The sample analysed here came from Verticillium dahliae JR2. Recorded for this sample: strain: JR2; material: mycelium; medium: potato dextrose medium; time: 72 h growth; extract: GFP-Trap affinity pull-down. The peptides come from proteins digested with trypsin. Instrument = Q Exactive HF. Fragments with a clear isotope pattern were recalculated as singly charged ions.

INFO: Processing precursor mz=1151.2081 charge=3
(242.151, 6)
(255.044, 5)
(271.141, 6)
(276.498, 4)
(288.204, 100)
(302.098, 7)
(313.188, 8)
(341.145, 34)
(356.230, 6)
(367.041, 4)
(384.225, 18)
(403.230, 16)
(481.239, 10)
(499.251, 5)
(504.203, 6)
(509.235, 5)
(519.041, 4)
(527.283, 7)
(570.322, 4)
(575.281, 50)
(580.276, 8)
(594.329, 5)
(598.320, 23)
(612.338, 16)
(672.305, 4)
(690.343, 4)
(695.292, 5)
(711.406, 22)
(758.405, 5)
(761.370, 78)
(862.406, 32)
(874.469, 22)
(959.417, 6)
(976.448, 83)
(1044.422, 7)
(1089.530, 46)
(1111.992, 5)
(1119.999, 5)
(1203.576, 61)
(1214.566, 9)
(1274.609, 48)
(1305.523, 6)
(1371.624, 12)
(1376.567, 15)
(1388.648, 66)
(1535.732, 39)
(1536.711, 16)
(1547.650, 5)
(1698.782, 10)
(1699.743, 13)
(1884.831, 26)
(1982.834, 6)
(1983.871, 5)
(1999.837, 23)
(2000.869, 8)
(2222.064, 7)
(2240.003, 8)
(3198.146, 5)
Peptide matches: {"IAGAALDVYPNEPAANGEYFNANLNTWGDDIR": "98%"}
Molecular formula: C153H223N41O51
Calculated monoisotopic mass: 3450.6117 Da
Precursor mass error: -2.7 ppm
Backbone bonds with an ion: 19 of 31
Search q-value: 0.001
Precursor neutral mass: 3450.602 Da
Residues the ladder does not order: I1-G3, L6-D7, P10-N16, G17-E18, G28-D29, I31-R32
Explained peaks: b3 = 242.151 | internal AGAA = 271.141 | y2 = 288.204 | b4 = 313.188 | internal PNE = 341.145 | a5 = 356.230 | b5 = 384.225 | y3 = 403.230 | internal PNEPA = 509.235 | y5 = 575.281 | internal PNEPAA = 580.276 | b7-H2O = 594.329 | b7 = 612.338 | b8 = 711.406 | y6 = 761.370 | y7 = 862.406 | b9 = 874.469 | y8-NH3 = 959.417 | y8 = 976.448 | y9 = 1089.530 | y10 = 1203.576 | y11 = 1274.609 | y12-NH3 = 1371.624 | y12 = 1388.648 | y13 = 1535.732 | y14 = 1698.782 | y16 = 1884.831